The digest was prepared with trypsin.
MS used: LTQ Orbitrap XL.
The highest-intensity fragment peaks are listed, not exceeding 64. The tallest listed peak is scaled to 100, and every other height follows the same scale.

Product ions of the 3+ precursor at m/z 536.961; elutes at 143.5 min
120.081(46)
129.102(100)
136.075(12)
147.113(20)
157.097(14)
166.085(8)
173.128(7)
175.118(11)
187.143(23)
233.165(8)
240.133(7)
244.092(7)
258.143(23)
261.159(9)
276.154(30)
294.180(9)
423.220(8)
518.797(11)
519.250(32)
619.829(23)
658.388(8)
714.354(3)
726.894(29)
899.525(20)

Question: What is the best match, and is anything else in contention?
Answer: GVTISDHGAIQELIR
Reliability: very high, 99%
Alternatives: -

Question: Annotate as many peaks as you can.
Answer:
a_2+	129.102
b_2+	157.097
y_1+	175.118
b_3-H2O+	240.133
b_3+	258.143
y_9++	518.797
y_11++	619.829
y_5+	658.388
y_13++	726.894
y_8+	899.525

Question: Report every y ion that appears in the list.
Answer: y1, y5, y8, y9, y11 and y13.